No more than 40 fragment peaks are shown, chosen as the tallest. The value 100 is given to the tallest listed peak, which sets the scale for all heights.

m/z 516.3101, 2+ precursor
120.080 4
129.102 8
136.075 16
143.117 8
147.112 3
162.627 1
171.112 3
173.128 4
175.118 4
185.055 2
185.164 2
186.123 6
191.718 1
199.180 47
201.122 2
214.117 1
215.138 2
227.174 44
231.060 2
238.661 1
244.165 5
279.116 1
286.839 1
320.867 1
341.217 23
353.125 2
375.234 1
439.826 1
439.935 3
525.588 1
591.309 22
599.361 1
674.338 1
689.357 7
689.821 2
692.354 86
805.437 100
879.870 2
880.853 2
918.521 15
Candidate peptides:
- ILITSESLR [high, 99%]
Modified residues: none
Bond coverage: 6 of 8
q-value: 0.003
Peak identities: 805.437 -> y7, 692.354 -> y6, 199.180 -> a2, 227.174 -> b2, 591.309 -> y5, 918.521 -> y8, 173.128 -> int(SL-CO), 175.118 -> y1, 215.138 -> int(IT), 201.122 -> int(SL), 375.234 -> y3, 674.338 -> y6-H2O

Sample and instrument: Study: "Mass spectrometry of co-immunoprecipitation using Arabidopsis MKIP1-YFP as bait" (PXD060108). Sampled organism(s): Arabidopsis thaliana. Recorded for this sample: strain: Col-0; extract: anti-YFP co-immunoprecipitate. The digesting enzyme was trypsin. The instrument used was Q Exactive. Fragment m/z values are singly charged equivalents where a charge could be assigned, and as recorded otherwise.